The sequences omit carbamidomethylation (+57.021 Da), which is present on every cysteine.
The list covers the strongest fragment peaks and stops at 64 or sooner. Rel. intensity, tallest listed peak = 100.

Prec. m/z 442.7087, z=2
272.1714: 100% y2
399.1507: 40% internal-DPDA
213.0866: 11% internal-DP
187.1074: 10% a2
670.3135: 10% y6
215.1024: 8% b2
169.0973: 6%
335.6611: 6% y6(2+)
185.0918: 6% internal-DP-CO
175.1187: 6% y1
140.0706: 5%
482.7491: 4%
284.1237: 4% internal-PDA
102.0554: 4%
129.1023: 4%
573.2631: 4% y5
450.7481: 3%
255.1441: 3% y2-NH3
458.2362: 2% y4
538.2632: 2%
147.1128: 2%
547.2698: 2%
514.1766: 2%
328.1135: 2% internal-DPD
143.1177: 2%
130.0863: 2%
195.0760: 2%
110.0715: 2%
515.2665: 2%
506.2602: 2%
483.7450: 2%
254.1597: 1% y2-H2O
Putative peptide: VDPDADPR
ID confidence: confident
Mods: none | Elemental formula: C36H57N11O15 | Theoretical neutral mass: 883.4036 Da | Explained intensity: 82% | Order not shown by the fragments: V1-D2, A5-D6

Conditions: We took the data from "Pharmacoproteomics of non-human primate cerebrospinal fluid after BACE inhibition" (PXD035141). The sample was prepared from Macaca mulatta. The protease here was trypsin. Acquisition details: instrument Q Exactive, fragmentation HCD.